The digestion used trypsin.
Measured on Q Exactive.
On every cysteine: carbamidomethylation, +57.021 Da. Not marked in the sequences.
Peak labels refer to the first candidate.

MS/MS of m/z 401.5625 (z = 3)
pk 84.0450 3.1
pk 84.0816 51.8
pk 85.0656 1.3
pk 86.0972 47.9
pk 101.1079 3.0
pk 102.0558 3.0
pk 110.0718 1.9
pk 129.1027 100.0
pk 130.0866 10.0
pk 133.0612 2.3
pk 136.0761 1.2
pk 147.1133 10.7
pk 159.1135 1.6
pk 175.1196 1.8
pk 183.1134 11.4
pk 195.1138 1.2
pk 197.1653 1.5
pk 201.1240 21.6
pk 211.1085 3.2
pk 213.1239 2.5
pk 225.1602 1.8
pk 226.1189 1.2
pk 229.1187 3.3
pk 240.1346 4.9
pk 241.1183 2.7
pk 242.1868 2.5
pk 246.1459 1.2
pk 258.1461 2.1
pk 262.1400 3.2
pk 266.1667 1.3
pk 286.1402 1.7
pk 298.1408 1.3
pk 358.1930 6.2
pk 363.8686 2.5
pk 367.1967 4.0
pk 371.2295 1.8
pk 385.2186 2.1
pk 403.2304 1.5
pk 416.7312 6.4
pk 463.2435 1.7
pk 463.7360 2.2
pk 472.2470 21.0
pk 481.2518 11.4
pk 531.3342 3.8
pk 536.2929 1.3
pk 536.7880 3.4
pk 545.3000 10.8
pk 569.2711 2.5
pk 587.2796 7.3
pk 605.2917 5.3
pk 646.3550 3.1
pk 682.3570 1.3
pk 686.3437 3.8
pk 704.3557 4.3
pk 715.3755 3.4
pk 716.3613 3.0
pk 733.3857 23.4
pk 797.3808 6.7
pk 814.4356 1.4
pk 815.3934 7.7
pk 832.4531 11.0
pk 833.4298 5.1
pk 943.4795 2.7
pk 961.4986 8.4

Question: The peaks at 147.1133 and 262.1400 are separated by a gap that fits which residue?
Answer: A difference of 115.0267 is observed; it matches aspartate (D), residue mass 115.0269.

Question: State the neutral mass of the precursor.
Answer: Neutral mass: 1201.666 Da; formula: (m/z − 1.00728) × 3.

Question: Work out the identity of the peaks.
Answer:
y(1) +K 147.1133
y(2) +D 262.1400
y(4)^2+ +RL 266.1667
y(5) +D 646.3550
y(6) +S 733.3857
y(6)^2+ 367.1967
y(7) +V 832.4531
y(7)^2+ 416.7312
y(8) +E 961.4986
y(8)^2+ 481.2518
y(9)^2+ +K 545.3000
y(9)^3+ 363.8686
b(2) +LK 242.1868
b(3) +E 371.2295
y(1)-H2O 129.1027
y(1)-NH3 130.0866
y(6)-H2O 715.3755
y(6)-NH3 716.3613
y(8)-H2O 943.4795
y(8)-H2O^2+ 472.2470
y(9)-H2O^2+ 536.2929
y(9)-NH3^2+ 536.7880
b(2)-NH3 225.1602
internal-EV-CO 201.1240
internal-EV-H2O 211.1085
internal-EV 229.1187
internal-KE-H2O 240.1346
internal-KE 258.1461
internal-DRL 385.2186
imm E-H2O 84.0450
imm K-NH3 84.0816
imm L/I 86.0972
imm K 101.1079
imm E 102.0558

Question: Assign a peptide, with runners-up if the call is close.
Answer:
  LKEVSDRLDK	0.99